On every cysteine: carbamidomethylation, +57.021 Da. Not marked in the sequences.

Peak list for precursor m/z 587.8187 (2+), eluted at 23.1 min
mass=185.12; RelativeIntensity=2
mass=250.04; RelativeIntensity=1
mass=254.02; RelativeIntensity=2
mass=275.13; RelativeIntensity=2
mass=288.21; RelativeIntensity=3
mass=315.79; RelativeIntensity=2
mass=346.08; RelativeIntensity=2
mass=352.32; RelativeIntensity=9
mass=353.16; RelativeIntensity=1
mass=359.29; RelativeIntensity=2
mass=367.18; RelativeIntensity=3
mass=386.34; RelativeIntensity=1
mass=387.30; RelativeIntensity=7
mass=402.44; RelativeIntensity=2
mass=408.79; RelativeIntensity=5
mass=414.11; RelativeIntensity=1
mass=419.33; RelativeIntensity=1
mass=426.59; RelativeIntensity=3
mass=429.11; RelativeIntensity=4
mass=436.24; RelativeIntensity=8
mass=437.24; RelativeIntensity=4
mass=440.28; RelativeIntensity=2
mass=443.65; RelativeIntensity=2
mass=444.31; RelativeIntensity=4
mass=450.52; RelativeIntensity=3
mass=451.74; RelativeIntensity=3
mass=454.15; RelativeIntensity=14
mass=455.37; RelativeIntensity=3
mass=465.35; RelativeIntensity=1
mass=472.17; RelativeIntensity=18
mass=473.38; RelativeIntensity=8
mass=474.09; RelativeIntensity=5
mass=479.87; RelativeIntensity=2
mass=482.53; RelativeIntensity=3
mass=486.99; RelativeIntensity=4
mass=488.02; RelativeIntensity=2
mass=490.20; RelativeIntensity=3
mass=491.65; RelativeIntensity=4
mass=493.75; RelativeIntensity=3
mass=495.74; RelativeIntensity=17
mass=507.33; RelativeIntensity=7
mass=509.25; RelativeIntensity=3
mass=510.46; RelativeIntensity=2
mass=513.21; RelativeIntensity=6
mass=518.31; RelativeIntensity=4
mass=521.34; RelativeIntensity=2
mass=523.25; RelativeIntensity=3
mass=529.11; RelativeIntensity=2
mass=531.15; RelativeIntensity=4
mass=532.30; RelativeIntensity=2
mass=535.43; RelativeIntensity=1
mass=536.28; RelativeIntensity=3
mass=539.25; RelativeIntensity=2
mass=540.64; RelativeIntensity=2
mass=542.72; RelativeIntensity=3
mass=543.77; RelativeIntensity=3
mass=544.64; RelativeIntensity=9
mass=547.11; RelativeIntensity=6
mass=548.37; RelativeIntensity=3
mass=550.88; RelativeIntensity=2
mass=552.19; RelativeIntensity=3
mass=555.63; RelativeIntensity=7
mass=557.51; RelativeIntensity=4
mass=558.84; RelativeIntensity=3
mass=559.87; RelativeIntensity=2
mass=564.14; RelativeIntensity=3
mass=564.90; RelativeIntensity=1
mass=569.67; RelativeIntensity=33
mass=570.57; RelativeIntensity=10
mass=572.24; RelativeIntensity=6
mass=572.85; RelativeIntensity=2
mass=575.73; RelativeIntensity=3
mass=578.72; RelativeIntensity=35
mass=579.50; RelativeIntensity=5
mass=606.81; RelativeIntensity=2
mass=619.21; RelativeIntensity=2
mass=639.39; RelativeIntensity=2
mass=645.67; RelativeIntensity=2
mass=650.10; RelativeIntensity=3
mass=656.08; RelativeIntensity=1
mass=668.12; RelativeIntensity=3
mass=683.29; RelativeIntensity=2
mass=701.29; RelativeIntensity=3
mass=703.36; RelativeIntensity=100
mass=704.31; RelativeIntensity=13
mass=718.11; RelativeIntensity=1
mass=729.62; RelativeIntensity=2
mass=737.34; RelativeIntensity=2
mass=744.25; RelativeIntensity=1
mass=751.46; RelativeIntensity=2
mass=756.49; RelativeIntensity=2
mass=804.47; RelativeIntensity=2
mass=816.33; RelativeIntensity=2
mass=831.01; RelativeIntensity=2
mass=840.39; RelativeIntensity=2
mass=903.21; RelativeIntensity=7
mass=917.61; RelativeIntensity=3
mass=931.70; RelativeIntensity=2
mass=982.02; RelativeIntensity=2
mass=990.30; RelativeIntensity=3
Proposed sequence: LASSLPVGQM(ox)R, probability 99%
Calculated mass: 1173.6176 Da
Explained intensity: 50%
Bonds covered: 4 of 10
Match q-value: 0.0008
Protein's organism: Trypanosoma brucei
Measured neutral mass: 1173.623 Da
Fragment assignments: 185.12 b2+, 352.32 y6++, 454.15 b5-H2O+, 472.17 b5+, 490.20 y4-NH3+, 495.74 y9++, 507.33 y4+, 569.67 b6+, 570.57 b6+ iso1, 578.72 parent-H2O++, 703.36 y6+, 704.31 y6+ iso1

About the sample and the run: Sample source (organism): Trypanosoma brucei. Sample details: material: cell lysate; treatment: affinity pull-down with TbUMSBP2 bait; extract: high-salt eluate, SDS-PAGE gel band, tryptic digest. The peptides come from proteins digested with trypsin. Instrument: LTQ Orbitrap; fragmentation: CID. Fragment masses are of low resolution, good to about 0.5 m/z.